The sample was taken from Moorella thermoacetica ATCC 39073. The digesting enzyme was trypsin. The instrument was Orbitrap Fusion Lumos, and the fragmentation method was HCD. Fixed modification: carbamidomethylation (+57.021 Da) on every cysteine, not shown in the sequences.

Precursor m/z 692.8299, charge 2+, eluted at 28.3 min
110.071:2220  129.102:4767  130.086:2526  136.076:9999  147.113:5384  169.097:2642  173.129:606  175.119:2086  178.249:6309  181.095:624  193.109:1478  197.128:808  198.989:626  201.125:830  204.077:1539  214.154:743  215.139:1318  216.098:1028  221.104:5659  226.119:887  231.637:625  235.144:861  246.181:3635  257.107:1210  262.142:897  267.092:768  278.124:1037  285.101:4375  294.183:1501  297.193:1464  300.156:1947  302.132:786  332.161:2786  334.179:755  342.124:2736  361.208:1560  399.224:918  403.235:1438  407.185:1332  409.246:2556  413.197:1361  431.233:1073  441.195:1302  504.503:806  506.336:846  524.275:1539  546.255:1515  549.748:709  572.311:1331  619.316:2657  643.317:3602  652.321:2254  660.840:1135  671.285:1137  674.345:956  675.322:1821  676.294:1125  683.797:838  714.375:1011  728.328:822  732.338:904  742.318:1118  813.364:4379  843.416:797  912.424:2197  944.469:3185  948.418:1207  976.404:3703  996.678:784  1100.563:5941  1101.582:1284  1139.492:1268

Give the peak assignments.
147.113 y1; 246.181 y2; 409.246 y3; 572.311 y4; 714.375 y6; 843.416 y7; 944.469 y8; 1100.563 y10; 619.316 y11++; 285.101 b2; 342.124 b3; 441.195 b4; 671.285 b6; 742.318 b7; 813.364 b8; 407.185 b8++; 976.404 b9; 1139.492 b10; 129.102 y1-H2O; 130.086 y1-NH3; 221.104 b2-CH4SO; 267.092 b2-H2O; 278.124 b3-CH4SO; 912.424 b9-CH4SO; 257.107 a2; 413.197 a4; 173.129 int VT-CO; 201.125 int VT; 110.071 imm. H; 136.076 imm. Y

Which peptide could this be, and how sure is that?
M(+15.99)HGVTEAAYYVK [confident, 99%]

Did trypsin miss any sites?
Missed sites: 0.

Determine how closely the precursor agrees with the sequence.
The calculated value is m/z 692.8319, and the resulting error is -2.9 ppm.

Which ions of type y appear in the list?
y1, y2, y3, y4, y6, y7, y8, y10 and y11.